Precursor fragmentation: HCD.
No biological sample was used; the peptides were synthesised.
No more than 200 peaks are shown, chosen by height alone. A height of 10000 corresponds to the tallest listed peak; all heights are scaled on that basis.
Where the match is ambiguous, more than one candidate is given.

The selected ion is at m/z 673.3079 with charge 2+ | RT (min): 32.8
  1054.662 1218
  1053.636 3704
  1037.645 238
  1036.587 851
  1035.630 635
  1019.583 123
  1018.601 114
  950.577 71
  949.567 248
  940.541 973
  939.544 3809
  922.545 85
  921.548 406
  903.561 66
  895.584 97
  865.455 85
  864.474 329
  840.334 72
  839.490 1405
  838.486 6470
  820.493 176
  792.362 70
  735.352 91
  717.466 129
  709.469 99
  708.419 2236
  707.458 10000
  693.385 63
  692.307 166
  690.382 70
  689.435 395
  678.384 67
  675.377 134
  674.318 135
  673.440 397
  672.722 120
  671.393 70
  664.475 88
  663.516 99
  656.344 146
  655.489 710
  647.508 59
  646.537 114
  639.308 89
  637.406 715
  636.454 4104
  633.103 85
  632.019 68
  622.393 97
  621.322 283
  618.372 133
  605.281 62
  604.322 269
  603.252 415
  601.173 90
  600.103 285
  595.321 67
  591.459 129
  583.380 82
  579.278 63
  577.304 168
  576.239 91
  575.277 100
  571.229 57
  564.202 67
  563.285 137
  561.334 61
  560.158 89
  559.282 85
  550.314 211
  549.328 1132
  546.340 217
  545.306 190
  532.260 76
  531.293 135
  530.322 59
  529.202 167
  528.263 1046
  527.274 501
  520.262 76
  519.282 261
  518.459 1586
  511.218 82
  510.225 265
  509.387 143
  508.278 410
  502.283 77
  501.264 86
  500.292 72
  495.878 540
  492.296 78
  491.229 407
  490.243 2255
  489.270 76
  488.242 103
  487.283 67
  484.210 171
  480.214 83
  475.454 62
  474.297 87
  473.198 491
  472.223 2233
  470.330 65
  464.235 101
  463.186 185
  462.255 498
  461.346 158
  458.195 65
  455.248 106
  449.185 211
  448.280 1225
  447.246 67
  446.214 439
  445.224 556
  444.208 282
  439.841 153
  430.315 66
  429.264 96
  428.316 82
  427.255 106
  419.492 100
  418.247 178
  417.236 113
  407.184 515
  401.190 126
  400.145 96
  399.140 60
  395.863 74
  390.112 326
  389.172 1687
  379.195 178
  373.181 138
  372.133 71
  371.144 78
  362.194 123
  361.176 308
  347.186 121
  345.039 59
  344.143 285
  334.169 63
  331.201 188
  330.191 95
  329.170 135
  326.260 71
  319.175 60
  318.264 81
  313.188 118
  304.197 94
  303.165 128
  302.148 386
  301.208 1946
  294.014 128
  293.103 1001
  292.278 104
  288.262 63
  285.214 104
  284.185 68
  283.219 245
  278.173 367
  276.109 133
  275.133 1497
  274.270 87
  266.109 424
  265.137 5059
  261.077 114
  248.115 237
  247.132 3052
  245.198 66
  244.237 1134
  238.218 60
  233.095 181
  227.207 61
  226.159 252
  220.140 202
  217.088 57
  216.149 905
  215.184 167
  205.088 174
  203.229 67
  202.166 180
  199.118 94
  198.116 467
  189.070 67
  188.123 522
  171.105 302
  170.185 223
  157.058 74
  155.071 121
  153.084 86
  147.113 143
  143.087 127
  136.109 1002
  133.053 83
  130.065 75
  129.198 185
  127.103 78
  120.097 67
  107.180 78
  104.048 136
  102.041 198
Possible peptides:
* EYNTMASTFGPK (about even, 60%)
Ion assignments: y(1) 147.113 | y(5)-H2O 531.293